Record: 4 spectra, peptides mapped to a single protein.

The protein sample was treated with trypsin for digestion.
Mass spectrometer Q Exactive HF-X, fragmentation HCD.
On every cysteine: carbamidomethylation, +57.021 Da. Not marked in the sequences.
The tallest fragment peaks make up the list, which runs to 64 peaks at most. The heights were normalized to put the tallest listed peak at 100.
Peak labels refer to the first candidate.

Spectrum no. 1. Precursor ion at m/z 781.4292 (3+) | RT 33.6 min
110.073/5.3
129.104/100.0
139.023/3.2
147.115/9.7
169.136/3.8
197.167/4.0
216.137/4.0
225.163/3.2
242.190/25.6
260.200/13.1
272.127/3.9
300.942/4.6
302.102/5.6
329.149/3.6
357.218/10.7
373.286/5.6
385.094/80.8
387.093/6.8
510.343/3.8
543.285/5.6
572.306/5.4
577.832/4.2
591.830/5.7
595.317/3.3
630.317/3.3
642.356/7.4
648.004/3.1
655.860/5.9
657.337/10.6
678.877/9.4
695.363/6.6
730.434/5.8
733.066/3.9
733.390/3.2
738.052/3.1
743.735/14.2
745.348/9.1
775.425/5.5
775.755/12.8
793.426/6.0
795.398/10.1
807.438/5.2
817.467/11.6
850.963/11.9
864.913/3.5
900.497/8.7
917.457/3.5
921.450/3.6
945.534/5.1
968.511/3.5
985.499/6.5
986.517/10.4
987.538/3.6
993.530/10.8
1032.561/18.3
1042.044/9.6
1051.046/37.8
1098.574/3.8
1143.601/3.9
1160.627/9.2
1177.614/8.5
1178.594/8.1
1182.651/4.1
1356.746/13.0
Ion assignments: 147.115 = y1, 260.200 = y2, 373.286 = y3, 510.343 = y4, 730.434 = y6, 817.467 = y7, 945.534 = y8, 1032.561 = y9, 1160.627 = y10, 1356.746 = y12, 678.877 = y12++, 850.963 = y15++, 900.497 = y16++, 993.530 = y18++, 1051.046 = y19++, 743.735 = y20+++, 242.190 = b2, 357.218 = b3, 543.285 = b5, 642.356 = b6, 1182.651 = b11, 591.830 = b11++, 655.860 = b12++, 985.499 = b18++, 1042.044 = b19++, 1098.574 = b20++, 129.104 = y1-H2O, 1143.601 = y10-NH3, 572.306 = y10-NH3++, 225.163 = b2-NH3, 968.511 = b9-H2O, 775.425 = parent-H2O+++, 775.755 = parent-NH3+++, 216.137 = int(SK), 302.102 = int(DGE), 110.073 = H immonium
Best hit: LKDGEVSKEPVQSQSGYHIIK
How sure: almost certain, 99%

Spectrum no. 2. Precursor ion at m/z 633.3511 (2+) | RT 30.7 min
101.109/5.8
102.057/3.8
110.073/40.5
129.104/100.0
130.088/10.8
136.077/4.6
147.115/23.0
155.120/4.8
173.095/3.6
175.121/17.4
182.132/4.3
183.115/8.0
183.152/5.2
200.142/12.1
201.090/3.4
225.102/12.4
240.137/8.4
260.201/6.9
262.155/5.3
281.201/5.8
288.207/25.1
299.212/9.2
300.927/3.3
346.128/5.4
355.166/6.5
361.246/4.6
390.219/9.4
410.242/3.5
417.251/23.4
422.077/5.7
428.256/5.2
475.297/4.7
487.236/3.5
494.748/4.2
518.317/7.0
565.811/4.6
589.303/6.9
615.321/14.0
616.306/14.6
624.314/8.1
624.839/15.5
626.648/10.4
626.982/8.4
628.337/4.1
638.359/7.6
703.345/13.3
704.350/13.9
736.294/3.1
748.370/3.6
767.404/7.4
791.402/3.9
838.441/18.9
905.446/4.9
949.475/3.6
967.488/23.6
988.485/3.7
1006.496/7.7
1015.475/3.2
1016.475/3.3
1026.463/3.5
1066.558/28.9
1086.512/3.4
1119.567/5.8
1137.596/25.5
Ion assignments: 147.115 = y1, 260.201 = y2, 361.246 = y3, 475.297 = y4, 638.359 = y5, 767.404 = y6, 838.441 = y7, 967.488 = y8, 1066.558 = y9, 1137.596 = y10, 200.142 = b2, 299.212 = b3, 428.256 = b4, 628.337 = b6, 791.402 = b7, 905.446 = b8, 1006.496 = b9, 129.104 = y1-H2O, 130.088 = y1-NH3, 949.475 = y8-H2O, 182.132 = b2-H2O, 183.115 = b2-NH3, 281.201 = b3-H2O, 410.242 = b4-H2O, 988.485 = b9-H2O, 494.748 = b9-H2O++, 101.109 = a1, 624.839 = parent-NH3++, 173.095 = int(EA-CO), 201.090 = int(EA), 102.057 = E immonium, 136.077 = Y immonium
Best hit: KAVEAEYNTLK
How sure: almost certain, 99%

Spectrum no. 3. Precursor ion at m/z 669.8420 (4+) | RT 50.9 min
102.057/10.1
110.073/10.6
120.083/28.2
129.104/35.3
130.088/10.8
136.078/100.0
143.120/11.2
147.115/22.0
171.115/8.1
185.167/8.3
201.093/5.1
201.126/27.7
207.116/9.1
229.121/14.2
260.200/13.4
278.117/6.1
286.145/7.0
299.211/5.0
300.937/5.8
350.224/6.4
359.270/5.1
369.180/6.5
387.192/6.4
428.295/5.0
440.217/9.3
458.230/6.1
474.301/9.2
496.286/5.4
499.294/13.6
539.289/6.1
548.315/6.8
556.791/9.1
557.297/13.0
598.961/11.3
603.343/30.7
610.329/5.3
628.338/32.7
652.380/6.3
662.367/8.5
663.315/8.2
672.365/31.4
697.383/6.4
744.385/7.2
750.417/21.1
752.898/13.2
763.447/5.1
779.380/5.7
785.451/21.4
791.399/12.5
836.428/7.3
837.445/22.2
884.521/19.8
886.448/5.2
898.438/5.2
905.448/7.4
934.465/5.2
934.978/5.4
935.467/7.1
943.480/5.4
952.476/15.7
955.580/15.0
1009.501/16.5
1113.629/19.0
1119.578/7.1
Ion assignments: 147.115 = y1, 260.200 = y2, 359.270 = y3, 474.301 = y4, 603.343 = y5, 750.417 = y6, 837.445 = y7, 952.476 = y8, 1009.501 = y9, 779.380 = y13++, 886.448 = y15++, 943.480 = y16++, 299.211 = b3, 499.294 = b5, 628.338 = b6, 791.399 = b7, 905.448 = b8, 1119.578 = b10, 752.898 = b13++, 129.104 = y1-H2O, 130.088 = y1-NH3, 934.465 = y8-H2O, 934.978 = y16-NH3++, 610.329 = b6-H2O, 387.192 = b7-H2O++, 744.385 = b13-NH3++, 143.120 = int(AV-CO), 171.115 = int(AV), 201.126 = int(VE-CO), 229.121 = int(VE), 278.117 = int(YN), 102.057 = E immonium, 120.083 = F immonium, 136.078 = Y immonium
Best hit: KAVEAEYNTLKEQYGDSFEDVLK
How sure: almost certain, 99%

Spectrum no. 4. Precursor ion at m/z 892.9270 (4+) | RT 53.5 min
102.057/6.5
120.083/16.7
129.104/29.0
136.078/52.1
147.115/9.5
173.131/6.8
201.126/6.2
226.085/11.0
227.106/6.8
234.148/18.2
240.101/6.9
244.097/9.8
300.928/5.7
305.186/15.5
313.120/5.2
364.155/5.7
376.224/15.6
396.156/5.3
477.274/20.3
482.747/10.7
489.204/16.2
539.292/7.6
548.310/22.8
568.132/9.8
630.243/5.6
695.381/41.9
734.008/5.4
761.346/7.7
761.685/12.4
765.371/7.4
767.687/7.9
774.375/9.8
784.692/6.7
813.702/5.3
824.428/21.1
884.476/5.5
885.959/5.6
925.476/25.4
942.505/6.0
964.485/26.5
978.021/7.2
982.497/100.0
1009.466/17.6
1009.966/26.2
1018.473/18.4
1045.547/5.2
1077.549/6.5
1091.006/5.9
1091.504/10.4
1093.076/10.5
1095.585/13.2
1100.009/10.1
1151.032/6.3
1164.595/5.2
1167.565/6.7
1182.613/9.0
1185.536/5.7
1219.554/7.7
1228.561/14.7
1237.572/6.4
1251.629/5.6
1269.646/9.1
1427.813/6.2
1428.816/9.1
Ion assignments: 147.115 = y1, 234.148 = y2, 305.186 = y3, 376.224 = y4, 477.274 = y5, 548.310 = y6, 695.381 = y7, 824.428 = y8, 925.476 = y9, 982.497 = y10, 1095.585 = y11, 1182.613 = y12, 1269.646 = y13, 244.097 = b2, 774.375 = b15++, 1018.473 = b19++, 1100.009 = b20++, 1237.572 = b23++, 129.104 = y1-H2O, 964.485 = y10-H2O, 482.747 = y10-H2O++, 539.292 = y11-H2O++, 1164.595 = y12-H2O, 1251.629 = y13-H2O, 226.085 = b2-H2O, 313.120 = b3-H2O, 630.243 = b6-H2O, 765.371 = b15-H2O++, 1009.466 = b19-H2O++, 1009.966 = b19-NH3++, 1091.006 = b20-H2O++, 1185.536 = b22-NH3++, 1228.561 = b23-H2O++, 102.057 = a1, 173.131 = int(SL-CO), 201.126 = int(SL), 227.106 = int(PE), 489.204 = int(PEFD), 120.083 = F immonium, 136.078 = Y immonium, 1091.504 = b20-H2O++ iso1
Best hit: ENSTDTATKEDGGKLPEFDYTSSLGTEFATAASK
How sure: almost certain, 99%

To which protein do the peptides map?
Foldase protein PrsA (prsA, A0AAW9K2S6, Carnobacterium maltaromaticum).

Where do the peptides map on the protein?
KAVEAEYNTLK (73-83), KAVEAEYNTLKEQYGDSFEDVLK (73-95), ENSTDTATKEDGGKLPEFDYTSSLGTEFATAASK (172-205), LKDGEVSKEPVQSQSGYHIIK (206-226).

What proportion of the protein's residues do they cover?
They account for 78 of the protein's 299 residues (26%).